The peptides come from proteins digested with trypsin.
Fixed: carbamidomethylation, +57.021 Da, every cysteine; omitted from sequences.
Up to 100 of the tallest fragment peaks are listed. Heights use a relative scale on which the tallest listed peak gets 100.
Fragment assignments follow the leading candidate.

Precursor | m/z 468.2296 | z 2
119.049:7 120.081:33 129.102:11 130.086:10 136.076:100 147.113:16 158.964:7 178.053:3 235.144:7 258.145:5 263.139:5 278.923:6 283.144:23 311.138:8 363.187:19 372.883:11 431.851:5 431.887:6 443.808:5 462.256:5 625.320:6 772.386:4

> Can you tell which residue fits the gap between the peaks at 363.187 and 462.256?
The spacing of 99.069 matches valine (V), whose residue mass is 99.068.

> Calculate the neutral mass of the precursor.
Take the m/z, subtract 1.00728, multiply what remains by 2, and you get 934.445 Da.

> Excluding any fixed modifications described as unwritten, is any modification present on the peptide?
Modified: yes (deamidation on Q6).

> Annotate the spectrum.
- imm. Y, 136.076
- imm. F, 120.081
- a2, 283.144
- y3, 363.187
- y1, 147.113
- y1-H2O, 129.102
- y1-NH3, 130.086
- b2, 311.138
- int YV-CO, 235.144
- y5, 625.320
- y4, 462.256
- int YV, 263.139
- y2-H2O, 258.145
- y6, 772.386

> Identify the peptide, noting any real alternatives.
1) YFYVSQ[+0.9840]K (98%)

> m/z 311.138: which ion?
What appears at m/z 311.138 is b2, namely the first 2 residues (YF), charge 1+.